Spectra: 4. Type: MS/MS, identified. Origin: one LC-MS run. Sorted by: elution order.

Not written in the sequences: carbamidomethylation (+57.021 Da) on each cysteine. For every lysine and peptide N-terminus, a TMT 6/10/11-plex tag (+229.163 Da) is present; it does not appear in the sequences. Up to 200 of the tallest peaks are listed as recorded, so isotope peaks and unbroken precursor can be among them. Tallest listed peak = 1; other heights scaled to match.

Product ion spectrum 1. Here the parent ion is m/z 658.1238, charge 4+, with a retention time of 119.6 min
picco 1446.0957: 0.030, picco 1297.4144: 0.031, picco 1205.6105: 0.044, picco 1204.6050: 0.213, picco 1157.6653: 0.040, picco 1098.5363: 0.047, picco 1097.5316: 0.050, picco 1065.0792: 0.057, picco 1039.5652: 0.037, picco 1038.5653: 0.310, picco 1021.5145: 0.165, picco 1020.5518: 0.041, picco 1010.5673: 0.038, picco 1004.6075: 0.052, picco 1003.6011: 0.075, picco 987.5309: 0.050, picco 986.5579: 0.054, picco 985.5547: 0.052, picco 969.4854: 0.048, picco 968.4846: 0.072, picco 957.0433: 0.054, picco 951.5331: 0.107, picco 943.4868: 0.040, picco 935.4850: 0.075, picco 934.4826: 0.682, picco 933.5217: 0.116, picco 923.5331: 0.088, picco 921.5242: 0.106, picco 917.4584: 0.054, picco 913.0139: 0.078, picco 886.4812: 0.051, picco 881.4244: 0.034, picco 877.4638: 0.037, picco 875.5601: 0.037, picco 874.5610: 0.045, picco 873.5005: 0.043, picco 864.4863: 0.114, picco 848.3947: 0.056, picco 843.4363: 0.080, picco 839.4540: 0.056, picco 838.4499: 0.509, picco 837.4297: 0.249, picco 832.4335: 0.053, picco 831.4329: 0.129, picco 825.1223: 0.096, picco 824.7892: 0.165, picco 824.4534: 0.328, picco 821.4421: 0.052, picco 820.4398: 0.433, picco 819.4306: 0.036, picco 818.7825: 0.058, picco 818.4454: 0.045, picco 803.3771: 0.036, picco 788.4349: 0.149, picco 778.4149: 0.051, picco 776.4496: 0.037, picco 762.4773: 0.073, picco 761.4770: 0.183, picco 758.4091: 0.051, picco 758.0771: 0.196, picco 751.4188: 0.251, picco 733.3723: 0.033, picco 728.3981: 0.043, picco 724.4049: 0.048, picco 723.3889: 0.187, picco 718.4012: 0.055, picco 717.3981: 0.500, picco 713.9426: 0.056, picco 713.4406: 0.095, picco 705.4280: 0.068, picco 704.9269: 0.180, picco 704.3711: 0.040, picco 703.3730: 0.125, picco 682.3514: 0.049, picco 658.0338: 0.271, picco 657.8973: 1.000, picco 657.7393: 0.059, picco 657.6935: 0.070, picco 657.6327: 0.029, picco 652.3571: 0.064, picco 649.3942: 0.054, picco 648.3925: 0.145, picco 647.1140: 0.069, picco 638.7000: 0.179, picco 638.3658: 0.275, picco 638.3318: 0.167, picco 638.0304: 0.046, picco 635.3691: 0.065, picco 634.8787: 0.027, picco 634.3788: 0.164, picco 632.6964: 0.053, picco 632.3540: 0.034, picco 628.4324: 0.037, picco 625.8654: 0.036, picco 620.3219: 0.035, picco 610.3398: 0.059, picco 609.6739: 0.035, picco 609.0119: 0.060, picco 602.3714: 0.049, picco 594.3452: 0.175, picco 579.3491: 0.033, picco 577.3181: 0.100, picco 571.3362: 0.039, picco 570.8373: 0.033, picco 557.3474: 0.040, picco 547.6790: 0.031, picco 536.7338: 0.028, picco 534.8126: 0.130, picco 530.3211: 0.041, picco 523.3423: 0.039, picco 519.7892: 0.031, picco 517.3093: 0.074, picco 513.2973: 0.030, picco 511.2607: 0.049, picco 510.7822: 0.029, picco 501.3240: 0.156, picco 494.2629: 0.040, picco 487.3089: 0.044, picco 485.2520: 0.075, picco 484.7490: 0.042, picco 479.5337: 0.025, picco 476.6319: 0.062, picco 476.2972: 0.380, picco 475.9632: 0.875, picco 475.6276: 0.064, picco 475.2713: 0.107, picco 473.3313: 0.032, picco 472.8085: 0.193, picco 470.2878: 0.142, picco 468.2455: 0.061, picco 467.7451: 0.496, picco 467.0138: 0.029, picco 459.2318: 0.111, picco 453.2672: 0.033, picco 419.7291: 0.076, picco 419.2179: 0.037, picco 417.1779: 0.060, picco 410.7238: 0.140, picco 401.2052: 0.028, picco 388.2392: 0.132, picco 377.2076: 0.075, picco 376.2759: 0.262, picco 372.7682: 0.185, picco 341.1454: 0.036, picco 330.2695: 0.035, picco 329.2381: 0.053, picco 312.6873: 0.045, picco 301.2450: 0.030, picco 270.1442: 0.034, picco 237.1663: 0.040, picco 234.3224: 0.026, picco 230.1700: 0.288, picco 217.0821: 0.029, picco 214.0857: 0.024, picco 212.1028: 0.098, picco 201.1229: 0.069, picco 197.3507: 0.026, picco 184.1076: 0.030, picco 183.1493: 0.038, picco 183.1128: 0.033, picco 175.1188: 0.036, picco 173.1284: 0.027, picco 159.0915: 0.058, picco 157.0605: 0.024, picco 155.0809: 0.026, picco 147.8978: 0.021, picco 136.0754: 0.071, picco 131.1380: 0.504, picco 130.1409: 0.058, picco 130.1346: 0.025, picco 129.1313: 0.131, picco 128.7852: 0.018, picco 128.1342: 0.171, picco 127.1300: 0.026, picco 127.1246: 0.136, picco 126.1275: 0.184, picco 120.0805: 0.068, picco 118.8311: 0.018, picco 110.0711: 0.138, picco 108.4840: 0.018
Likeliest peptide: GTITDAPGFDPLRDAEVLRK
Confidence in the match: confident
Monoisotopic mass: 2628.4641 Da | Precursor mass error: +0.8 ppm | Bonds covered: 10 of 19 | Taxon: Felis catus | Residues whose order the peaks leave open: G1-T2, P7-D10, P11-R13, A15-E16, V17-R19
Identified fragments: 376.2759 y1, 372.7682 y4 2+, 472.8085 y6 2+, 530.3211 y7 2+, 713.4406 y10 2+, 475.9632 y10 3+, 921.5242 y14 2+, 957.0433 y15 2+, 638.3658 y15 3+, 1065.0792 y17 2+, 388.2392 b2, 501.3240 b3, 602.3714 b4, 717.3981 b5, 788.4349 b6, 1204.6050 b10, 843.4363 b14 2+, 943.4868 b16 2+, 628.4324 y3-NH3, 704.9269 y10-NH3 2+, 864.4863 y13-NH3 2+, 913.0139 y14-NH3 2+, 473.3313 a3, 341.1454 int DAPG, 401.2052 int ITDA, 417.1779 int PGFD, 682.3514 int PLRDAE, 120.0805 imm(F), 230.1700 cleaved tag, 126.1275 tag reporter, 127.1246 tag reporter, 127.1300 tag reporter, 128.1342 tag reporter, 129.1313 tag reporter, 130.1346 tag reporter, 130.1409 tag reporter, 131.1380 tag reporter, 476.2972 y10 3+ 13C, 476.6319 y10 3+ 13C2, 638.7000 y15 3+ 13C, 705.4280 y10-NH3 2+ 13C, 713.9426 y10 2+ 13C, 718.4012 b5 13C, 1205.6105 b10 13C

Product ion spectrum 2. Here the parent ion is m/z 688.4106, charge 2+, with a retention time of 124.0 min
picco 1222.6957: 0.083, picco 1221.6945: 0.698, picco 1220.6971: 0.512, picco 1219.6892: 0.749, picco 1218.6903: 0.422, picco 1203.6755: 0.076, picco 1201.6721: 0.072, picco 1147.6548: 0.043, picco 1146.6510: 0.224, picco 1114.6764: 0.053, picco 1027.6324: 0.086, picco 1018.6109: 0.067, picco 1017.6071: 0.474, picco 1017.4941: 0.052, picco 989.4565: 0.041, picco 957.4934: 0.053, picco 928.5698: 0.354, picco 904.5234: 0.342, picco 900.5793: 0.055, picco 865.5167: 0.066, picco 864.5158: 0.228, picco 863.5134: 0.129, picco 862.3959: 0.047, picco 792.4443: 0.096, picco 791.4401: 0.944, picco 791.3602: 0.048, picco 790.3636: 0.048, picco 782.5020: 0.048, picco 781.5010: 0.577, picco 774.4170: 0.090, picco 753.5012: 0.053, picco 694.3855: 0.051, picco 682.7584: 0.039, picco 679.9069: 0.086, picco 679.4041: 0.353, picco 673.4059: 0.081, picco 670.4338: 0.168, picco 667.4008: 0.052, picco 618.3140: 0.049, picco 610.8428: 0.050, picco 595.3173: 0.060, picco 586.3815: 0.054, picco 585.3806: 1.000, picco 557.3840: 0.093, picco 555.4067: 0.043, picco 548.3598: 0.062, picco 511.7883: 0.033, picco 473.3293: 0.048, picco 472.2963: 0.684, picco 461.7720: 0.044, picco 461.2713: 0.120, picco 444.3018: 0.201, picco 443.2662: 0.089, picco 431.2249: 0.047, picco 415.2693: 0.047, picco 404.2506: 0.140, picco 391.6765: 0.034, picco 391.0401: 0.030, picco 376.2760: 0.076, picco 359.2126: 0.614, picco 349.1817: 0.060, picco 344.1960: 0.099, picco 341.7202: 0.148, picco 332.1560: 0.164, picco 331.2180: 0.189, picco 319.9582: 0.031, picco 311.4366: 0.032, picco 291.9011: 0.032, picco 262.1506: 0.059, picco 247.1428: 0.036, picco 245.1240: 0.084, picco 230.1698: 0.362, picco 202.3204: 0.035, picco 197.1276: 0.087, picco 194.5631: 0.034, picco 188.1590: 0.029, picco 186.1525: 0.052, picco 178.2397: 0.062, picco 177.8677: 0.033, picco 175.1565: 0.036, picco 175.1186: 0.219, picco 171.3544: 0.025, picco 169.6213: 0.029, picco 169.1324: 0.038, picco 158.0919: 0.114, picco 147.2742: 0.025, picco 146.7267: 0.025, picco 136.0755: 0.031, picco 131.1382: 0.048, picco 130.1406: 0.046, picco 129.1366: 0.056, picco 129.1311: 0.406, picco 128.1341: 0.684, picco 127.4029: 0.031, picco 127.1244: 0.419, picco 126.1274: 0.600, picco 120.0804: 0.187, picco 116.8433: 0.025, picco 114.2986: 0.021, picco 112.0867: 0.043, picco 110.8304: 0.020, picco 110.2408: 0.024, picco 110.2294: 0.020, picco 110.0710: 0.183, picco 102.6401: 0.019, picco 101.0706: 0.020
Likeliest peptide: EIIPVFVSSR
Confidence in the match: confident
Monoisotopic mass: 1374.8074 Da | Precursor mass error: -0.5 ppm | Bonds covered: 9 of 9 | Taxon: Felis catus | Residues whose order the peaks leave open: none
Identified fragments: 175.1186 y1, 262.1506 y2, 349.1817 y3, 595.3173 y5, 694.3855 y6, 791.4401 y7, 904.5234 y8, 1017.6071 y9, 359.2126 b1, 472.2963 b2, 585.3806 b3, 781.5010 b5, 928.5698 b6, 1027.6324 b7, 1114.6764 b8, 158.0919 y1-NH3, 245.1240 y2-NH3, 332.1560 y3-NH3, 431.2249 y4-NH3, 774.4170 y7-NH3, 331.2180 a1, 444.3018 a2, 557.3840 a3, 753.5012 a5, 900.5793 a6, 679.4041 precursor-H2O 2+, 169.1324 int PV-CO, 197.1276 int PV, 247.1428 int VF, 344.1960 int PVF, 443.2662 int PVFV, 112.0867 imm(R-NH3), 120.0804 imm(F), 230.1698 cleaved tag, 126.1274 tag reporter, 127.1244 tag reporter, 128.1341 tag reporter, 129.1311 tag reporter, 129.1366 tag reporter, 130.1406 tag reporter, 131.1382 tag reporter, 586.3815 b3 13C, 679.9069 precursor-H2O 2+ 13C, 782.5020 b5 13C, 792.4443 y7 13C, 1018.6109 y9 13C

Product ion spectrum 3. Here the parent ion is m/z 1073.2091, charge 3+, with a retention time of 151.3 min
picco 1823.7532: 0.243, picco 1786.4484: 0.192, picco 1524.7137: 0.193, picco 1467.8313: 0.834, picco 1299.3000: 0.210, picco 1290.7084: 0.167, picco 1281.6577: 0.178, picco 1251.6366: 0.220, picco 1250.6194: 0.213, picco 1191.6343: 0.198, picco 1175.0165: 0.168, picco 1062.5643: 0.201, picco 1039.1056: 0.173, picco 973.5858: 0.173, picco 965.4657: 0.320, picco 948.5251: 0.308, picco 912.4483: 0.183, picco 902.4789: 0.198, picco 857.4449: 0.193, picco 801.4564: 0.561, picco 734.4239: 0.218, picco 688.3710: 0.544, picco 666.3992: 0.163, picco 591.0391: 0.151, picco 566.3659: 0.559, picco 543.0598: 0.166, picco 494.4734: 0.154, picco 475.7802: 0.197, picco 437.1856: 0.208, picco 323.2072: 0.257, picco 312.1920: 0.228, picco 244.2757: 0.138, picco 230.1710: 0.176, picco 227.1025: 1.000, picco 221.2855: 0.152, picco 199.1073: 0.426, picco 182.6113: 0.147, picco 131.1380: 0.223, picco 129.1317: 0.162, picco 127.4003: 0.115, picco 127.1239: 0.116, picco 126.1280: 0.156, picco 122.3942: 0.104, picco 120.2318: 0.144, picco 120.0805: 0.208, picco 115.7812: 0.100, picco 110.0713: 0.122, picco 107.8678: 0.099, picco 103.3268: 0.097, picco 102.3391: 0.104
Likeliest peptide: LTEDLFNQVPGIHCNPLQGAMYAFPR
Confidence in the match: probable
Monoisotopic mass: 3216.6052 Da | Precursor mass error: +0.1 ppm | Bonds covered: 7 of 25 | Taxon: Felis catus | Residues whose order the peaks leave open: L1-D4, Q8-H13, C14-N15, P16-Q18, G19-R26
Identified fragments: 912.4483 y8, 1250.6194 y11, 1524.7137 y13, 688.3710 b4, 801.4564 b5, 948.5251 b6, 1062.5643 b7, 437.1856 int AMYA, 110.0713 imm(H), 120.0805 imm(F), 230.1710 cleaved tag, 126.1280 tag reporter, 127.1239 tag reporter, 129.1317 tag reporter, 131.1380 tag reporter

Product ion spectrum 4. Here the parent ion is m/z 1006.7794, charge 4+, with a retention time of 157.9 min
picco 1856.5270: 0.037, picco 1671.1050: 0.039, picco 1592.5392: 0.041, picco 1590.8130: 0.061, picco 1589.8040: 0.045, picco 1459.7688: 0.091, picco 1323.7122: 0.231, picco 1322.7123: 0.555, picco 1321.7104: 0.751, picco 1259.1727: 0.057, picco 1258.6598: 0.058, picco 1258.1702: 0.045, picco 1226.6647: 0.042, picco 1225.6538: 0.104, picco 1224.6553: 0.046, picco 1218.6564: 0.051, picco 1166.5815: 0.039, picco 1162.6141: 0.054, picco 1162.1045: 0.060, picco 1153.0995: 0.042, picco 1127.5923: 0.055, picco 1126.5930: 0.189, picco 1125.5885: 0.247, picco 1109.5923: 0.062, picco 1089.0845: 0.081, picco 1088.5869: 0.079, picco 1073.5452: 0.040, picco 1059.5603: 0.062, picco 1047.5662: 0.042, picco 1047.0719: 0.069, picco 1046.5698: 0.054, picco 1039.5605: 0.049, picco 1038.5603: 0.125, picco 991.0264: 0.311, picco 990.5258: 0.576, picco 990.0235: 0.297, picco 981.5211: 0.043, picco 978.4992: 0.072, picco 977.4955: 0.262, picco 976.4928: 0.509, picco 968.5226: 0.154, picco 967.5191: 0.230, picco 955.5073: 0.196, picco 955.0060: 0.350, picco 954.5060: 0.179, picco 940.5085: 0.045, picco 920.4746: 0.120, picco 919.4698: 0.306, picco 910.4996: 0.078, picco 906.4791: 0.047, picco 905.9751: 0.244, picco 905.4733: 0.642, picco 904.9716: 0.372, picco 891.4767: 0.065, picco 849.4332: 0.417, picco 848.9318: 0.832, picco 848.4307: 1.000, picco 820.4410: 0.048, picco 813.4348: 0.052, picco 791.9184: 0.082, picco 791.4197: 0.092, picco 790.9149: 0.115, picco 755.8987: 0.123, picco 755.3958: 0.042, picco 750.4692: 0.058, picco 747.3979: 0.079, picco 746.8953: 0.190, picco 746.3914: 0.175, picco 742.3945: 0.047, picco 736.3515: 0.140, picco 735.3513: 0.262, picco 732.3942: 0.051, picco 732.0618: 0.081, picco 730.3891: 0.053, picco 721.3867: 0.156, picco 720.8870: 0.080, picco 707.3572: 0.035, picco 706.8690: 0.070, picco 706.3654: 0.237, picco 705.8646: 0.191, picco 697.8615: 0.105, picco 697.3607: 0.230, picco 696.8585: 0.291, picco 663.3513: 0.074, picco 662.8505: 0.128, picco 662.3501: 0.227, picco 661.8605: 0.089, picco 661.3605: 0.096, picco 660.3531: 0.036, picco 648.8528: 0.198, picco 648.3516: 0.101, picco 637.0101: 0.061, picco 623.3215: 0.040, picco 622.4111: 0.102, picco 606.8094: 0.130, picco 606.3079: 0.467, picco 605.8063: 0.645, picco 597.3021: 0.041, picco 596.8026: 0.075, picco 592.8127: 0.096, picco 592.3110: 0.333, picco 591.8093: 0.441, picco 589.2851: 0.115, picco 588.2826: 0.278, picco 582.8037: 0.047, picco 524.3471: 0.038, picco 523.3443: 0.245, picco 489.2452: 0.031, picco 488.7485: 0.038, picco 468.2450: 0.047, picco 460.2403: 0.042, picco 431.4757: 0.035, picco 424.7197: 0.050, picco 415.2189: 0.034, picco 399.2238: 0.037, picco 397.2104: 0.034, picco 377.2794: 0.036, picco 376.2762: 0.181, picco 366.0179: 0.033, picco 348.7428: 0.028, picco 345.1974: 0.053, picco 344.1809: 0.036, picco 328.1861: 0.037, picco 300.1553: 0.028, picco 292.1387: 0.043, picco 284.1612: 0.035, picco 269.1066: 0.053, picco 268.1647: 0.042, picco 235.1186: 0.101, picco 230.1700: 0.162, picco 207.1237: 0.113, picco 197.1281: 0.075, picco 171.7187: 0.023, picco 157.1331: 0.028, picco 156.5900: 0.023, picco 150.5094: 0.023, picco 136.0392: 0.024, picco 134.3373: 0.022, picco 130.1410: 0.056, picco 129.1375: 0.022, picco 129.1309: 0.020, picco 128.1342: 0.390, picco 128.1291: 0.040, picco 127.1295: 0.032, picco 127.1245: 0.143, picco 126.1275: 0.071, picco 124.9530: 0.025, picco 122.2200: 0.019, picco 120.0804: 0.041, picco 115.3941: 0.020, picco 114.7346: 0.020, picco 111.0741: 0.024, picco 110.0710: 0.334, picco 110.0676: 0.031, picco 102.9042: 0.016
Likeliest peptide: DQDFLAGPHISVADLVAITELMHPVSAGCQVFK
Confidence in the match: confident
Monoisotopic mass: 4023.1004 Da | Precursor mass error: -3.0 ppm | Bonds covered: 27 of 32 | Residues whose order the peaks leave open: Q2-D3, D14-L15, T19-L21, M22-H23
Identified fragments: 376.2762 y1, 523.3443 y2, 622.4111 y3, 750.4692 y4, 910.4996 y5, 967.5191 y6, 1038.5603 y7, 1125.5885 y8, 1224.6553 y9, 1321.7104 y10, 661.3605 y10 2+, 1589.8040 y12, 706.3654 y17 3+, 1258.1702 y21 2+, 1059.5603 y28 3+, 345.1974 b1, 588.2826 b3, 735.3513 b4, 848.4307 b5, 919.4698 b6, 976.4928 b7, 1073.5452 b8, 605.8063 b9 2+, 662.3501 b10 2+, 705.8646 b11 2+, 755.3958 b12 2+, 790.9149 b13 2+, 904.9716 b15 2+, 954.5060 b16 2+, 990.0235 b17 2+, 1046.5698 b18 2+, 720.8870 y11-H2O 2+, 596.8026 b9-H2O 2+, 696.8585 b11-H2O 2+, 746.3914 b12-H2O 2+, 981.5211 b17-NH3 2+, 1088.5869 b19-NH3 2+, 1153.0995 b20-NH3 2+, 707.3572 a4, 820.4410 a5, 891.4767 a6, 197.1281 int PV, 207.1237 int PH-CO, 235.1186 int PH, 269.1066 int MH, 284.1612 int PVS, 292.1387 int GPH, 300.1553 int ADL, 328.1861 int DLV, 344.1809 int ITE, 399.2238 int VADL, 415.2189 int AITE, 110.0710 imm(H), 120.0804 imm(F), 230.1700 cleaved tag, 126.1275 tag reporter, 127.1245 tag reporter, 127.1295 tag reporter, 128.1291 tag reporter, 128.1342 tag reporter, 129.1309 tag reporter, 129.1375 tag reporter, 130.1410 tag reporter, 111.0741 imm(H) 13C, 377.2794 y1 13C, 524.3471 y2 13C, 589.2851 b3 13C, 597.3021 b9-H2O 2+ 13C, 606.3079 b9 2+ 13C, 606.8094 b9 2+ 13C2, 661.8605 y10 2+ 13C, 662.8505 b10 2+ 13C, 663.3513 b10 2+ 13C2, 697.3607 b11-H2O 2+ 13C, 697.8615 b11-H2O 2+ 13C2, 736.3515 b4 13C, 746.8953 b12-H2O 2+ 13C, 747.3979 b12-H2O 2+ 13C2, 791.4197 b13 2+ 13C, 791.9184 b13 2+ 13C2, 849.4332 b5 13C, 905.4733 b15 2+ 13C, 905.9751 b15 2+ 13C2, 906.4791 b15 2+ 13C3, 920.4746 b6 13C, 955.0060 b16 2+ 13C, 955.5073 b16 2+ 13C2, 968.5226 y6 13C, 977.4955 b7 13C, 978.4992 b7 13C2, 990.5258 b17 2+ 13C, 991.0264 b17 2+ 13C2, 1039.5605 y7 13C, 1047.0719 b18 2+ 13C, 1047.5662 b18 2+ 13C2, 1089.0845 b19-NH3 2+ 13C, 1126.5930 y8 13C, 1127.5923 y8 13C2, 1322.7123 y10 13C, 1323.7122 y10 13C2, 1590.8130 y12 13C

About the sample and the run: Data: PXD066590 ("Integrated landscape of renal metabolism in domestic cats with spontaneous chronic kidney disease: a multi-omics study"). The sample was obtained from Felis catus. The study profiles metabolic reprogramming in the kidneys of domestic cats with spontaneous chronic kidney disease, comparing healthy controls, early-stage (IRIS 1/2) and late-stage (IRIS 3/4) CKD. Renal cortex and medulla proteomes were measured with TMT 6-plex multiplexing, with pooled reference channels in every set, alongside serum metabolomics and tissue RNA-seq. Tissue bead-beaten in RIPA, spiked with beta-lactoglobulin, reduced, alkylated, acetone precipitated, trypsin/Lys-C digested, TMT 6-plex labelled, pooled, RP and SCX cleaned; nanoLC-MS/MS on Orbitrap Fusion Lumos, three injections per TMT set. Sample details: material: kidney medulla. Enzyme used for proteolysis: trypsin. The experiment used Orbitrap Fusion Lumos as its mass spectrometer.